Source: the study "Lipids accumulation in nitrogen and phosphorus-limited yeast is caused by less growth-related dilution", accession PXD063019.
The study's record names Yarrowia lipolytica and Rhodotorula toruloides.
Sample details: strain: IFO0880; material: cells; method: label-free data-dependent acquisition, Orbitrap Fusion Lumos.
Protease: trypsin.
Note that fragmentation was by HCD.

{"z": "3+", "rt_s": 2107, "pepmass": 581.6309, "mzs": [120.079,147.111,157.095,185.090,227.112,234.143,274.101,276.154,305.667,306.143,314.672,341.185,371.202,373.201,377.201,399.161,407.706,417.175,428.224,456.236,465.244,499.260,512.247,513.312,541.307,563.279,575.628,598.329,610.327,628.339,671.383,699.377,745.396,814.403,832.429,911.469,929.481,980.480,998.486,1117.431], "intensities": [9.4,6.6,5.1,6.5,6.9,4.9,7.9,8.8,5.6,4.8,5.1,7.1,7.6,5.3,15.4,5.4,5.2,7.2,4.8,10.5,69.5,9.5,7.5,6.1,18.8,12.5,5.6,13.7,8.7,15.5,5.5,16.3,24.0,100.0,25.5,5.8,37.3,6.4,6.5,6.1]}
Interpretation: SRPSISADPSFVQHSK - confident
Calculated monoisotopic mass: 1741.8747 Da
Precursor error: -2.2 ppm
Matched intensity: 86%
Backbone bonds with an ion: 12 of 15
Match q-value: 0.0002
Measured neutral mass: 1741.871 Da
Explained peaks:
* 147.111 = y1
* 234.143 = y2
* 371.202 = y3
* 499.260 = y4
* 598.329 = y5
* 745.396 = y6
* 373.201 = y6++
* 832.429 = y7
* 929.481 = y8
* 465.244 = y8++
* 428.224 = b4
* 541.307 = b5
* 628.339 = b6
* 314.672 = b6++
* 699.377 = b7
* 814.403 = b8
* 407.706 = b8++
* 456.236 = b9++
* 998.486 = b10
* 227.112 = b2-NH3
* 610.327 = b6-H2O
* 305.667 = b6-H2O++
* 341.185 = b7-H2O++
* 980.480 = b10-H2O
* 513.312 = a5
* 671.383 = a7
* 575.628 = precursor-H2O+++
* 157.095 = internal PS-CO
* 185.090 = internal PS
* 274.101 = internal SAD
* 120.079 = imm F